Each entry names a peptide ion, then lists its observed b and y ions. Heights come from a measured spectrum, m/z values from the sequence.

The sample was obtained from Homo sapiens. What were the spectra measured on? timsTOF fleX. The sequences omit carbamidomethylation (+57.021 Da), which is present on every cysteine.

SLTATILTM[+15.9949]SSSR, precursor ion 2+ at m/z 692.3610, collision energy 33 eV
302.171 = 8.0% b3
373.208 = 38.7% b4
797.382 = 36.7% y7
948.507 = 43.3% b9
1011.514 = 70.7% y9
1082.551 = 90.0% y10
1183.599 = 100.0% y11

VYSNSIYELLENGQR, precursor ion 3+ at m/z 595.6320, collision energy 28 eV
360.199 = 61.2% y3
464.214 = 30.1% b4
474.242 = 61.7% y4
551.246 = 35.9% b5
561.283 = 13.6% y9^2
603.284 = 100.0% y5
664.330 = 30.6% b6
716.369 = 34.5% y6
718.362 = 26.2% y12^2
761.878 = 33.5% y13^2
829.453 = 15.1% y7
843.410 = 32.5% y14^2
956.436 = 34.0% b8
958.495 = 6.3% y8
1069.520 = 43.2% b9
1121.559 = 39.3% y9

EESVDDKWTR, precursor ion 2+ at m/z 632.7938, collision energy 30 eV
346.124 = 40.0% b3
462.246 = 40.0% y3
560.220 = 64.5% b5
590.341 = 41.1% y4
675.247 = 51.1% b6
705.368 = 100.0% y5
820.395 = 87.8% y6
919.463 = 42.2% y7
1006.495 = 95.6% y8

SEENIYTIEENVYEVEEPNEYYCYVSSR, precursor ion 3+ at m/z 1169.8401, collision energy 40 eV
349.183 = 83.5% y3
460.167 = 48.7% b4
573.251 = 44.1% b5
611.315 = 8.6% y5
719.309 = 65.1% y11^2
736.315 = 37.5% b6
771.345 = 30.9% y6
783.830 = 50.6% y12^2
848.351 = 55.9% y13^2
897.886 = 58.5% y14^2
934.409 = 35.5% y7
950.447 = 29.6% b8
1043.939 = 46.0% y16^2
1079.489 = 29.0% b9
1150.494 = 30.9% y18^2
1208.532 = 40.8% b10
1215.016 = 33.5% y19^2
1226.515 = 39.5% y9
1279.537 = 56.6% y20^2
1340.558 = 9.2% y10
1386.603 = 46.0% y22^2
1437.610 = 30.3% y11
1566.653 = 100.0% y12

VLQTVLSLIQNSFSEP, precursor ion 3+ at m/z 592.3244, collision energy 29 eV
442.266 = 67.0% b4
541.334 = 83.5% b5
566.246 = 56.0% y5
808.347 = 34.1% y7
854.535 = 53.8% b8
967.619 = 51.6% b9
1209.720 = 74.7% b11
1296.752 = 100.0% b12

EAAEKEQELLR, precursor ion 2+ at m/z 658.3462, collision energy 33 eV
401.167 = 68.0% b4
401.287 = 83.5% y3
530.330 = 61.9% y4
658.304 = 46.4% b6
658.388 = 96.9% y5
787.431 = 100.0% y6
915.526 = 74.2% y7
1044.568 = 60.8% y8

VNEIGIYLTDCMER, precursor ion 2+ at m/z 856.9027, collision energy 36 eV
304.162 = 20.2% y2
343.161 = 100.0% b3
435.202 = 51.9% y3
456.245 = 19.3% b4
513.267 = 88.5% b5
595.233 = 5.0% y4
626.351 = 76.6% b6
710.260 = 39.0% y5
789.414 = 11.5% b7
811.307 = 61.0% y6
902.498 = 33.0% b8
924.391 = 34.9% y7
1003.546 = 28.9% b9
1087.455 = 65.1% y8
1118.573 = 23.4% b10
1200.539 = 28.0% y9
1257.560 = 56.9% y10
1278.604 = 25.7% b11
1370.644 = 4.6% y11

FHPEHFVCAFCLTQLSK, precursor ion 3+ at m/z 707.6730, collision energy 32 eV
234.145 = 34.5% y2
285.135 = 33.1% b2
324.648 = 25.4% b5^2
347.229 = 29.1% y3
382.187 = 15.7% b3
398.182 = 24.8% b6^2
425.229 = 24.8% y7^2
447.716 = 34.5% b7^2
475.287 = 20.8% y4
511.230 = 14.2% b4
527.732 = 33.6% b8^2
563.250 = 48.7% b9^2
576.335 = 29.9% y5
614.297 = 29.6% y10^2
636.785 = 34.2% b10^2
648.289 = 23.1% b5
663.831 = 14.8% y11^2
689.419 = 16.8% y6
716.800 = 26.5% b11^2
737.365 = 18.5% y12^2
795.357 = 30.5% b6
805.895 = 16.5% y13^2
823.866 = 8.8% b13^2
849.450 = 27.9% y7
870.416 = 26.5% y14^2
887.895 = 18.2% b14^2
894.426 = 36.7% b7
918.942 = 100.0% y15^2
944.437 = 18.2% b15^2
987.472 = 26.5% y16^2
987.953 = 22.8% b16^2
996.518 = 16.5% y8
1054.456 = 4.0% b8
1067.555 = 8.0% y9
1227.586 = 30.2% y10
1272.562 = 14.0% b10
1326.654 = 16.2% y11

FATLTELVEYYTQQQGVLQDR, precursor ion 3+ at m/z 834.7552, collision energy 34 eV
219.113 = 25.6% b2
290.146 = 22.3% y2
320.160 = 17.2% b3
408.222 = 4.2% y7^2
418.204 = 66.8% y3
433.245 = 14.5% b4
472.251 = 28.9% y8^2
531.289 = 44.9% y4
534.292 = 15.7% b5
536.281 = 29.8% y9^2
586.805 = 32.5% y10^2
630.357 = 20.5% y5
663.335 = 23.5% b6
668.336 = 16.6% y11^2
687.378 = 100.0% y6
749.868 = 54.5% y12^2
776.419 = 72.3% b7
814.389 = 38.9% y13^2
815.437 = 41.0% y7
863.923 = 27.4% y14^2
875.487 = 21.1% b8
920.465 = 24.7% y15^2
943.496 = 57.8% y8
984.987 = 30.4% y16^2
1004.530 = 22.9% b9
1035.510 = 22.0% y17^2
1071.554 = 16.3% y9
1092.053 = 20.8% y18^2
1142.576 = 15.1% y19^2
1167.593 = 38.3% b10
1172.602 = 13.3% y10
1330.656 = 18.4% b11
1335.665 = 16.3% y11
1431.704 = 20.5% b12
1498.729 = 9.0% y12

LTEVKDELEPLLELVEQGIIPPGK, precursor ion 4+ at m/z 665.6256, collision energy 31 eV
398.240 = 100.0% y4
443.250 = 21.0% b4
469.769 = 42.0% y9^2
511.324 = 35.4% y5
529.274 = 47.5% b9^2
577.801 = 65.7% b10^2
624.408 = 60.8% y6
634.343 = 64.1% b11^2
681.429 = 26.5% y7
686.372 = 5.5% b6
690.885 = 45.8% b12^2
755.406 = 44.2% b13^2
811.948 = 28.2% b14^2
815.415 = 31.5% b7
938.531 = 42.5% y9
1037.599 = 13.8% y10
1057.541 = 32.1% b9
1150.683 = 27.6% y11
1267.678 = 12.7% b11

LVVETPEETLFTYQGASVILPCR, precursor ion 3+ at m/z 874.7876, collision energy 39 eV
213.160 = 77.4% b2
432.202 = 97.7% y3
441.271 = 35.8% b4
542.318 = 72.9% b5
545.286 = 46.2% y4
550.798 = 30.6% y10^2
632.329 = 48.0% y11^2
658.370 = 100.0% y5
682.853 = 27.2% y12^2
756.387 = 35.8% y13^2
757.439 = 49.1% y6
844.471 = 77.4% y7
863.453 = 60.1% y15^2
897.456 = 28.9% b8
915.508 = 35.3% y8
972.530 = 47.4% y9
998.504 = 30.1% b9
1041.022 = 69.4% y18^2
1091.546 = 38.7% y19^2
1100.588 = 15.0% y10
1111.588 = 35.8% b10
1156.067 = 46.8% y20^2
1205.602 = 38.7% y21^2
1258.656 = 30.6% b11
1263.651 = 43.4% y11
1359.704 = 29.5% b12
1364.699 = 13.9% y12
1511.767 = 20.2% y13
1522.768 = 20.8% b13

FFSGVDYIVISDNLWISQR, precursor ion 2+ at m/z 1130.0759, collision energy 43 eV
390.210 = 50.0% y3
503.294 = 100.0% y4
538.266 = 49.1% b5
653.293 = 52.7% b6
689.373 = 51.8% y5
802.457 = 50.9% y6
816.356 = 66.9% b7
916.500 = 43.8% y7
929.440 = 33.9% b8
1028.509 = 54.4% b9
1031.527 = 36.6% y8
1118.559 = 50.9% y9
1141.593 = 58.9% b10
1228.625 = 58.9% b11
1231.643 = 45.5% y10
1330.711 = 38.4% y11
1443.795 = 8.9% y12
1457.695 = 8.9% b13
1570.779 = 21.4% b14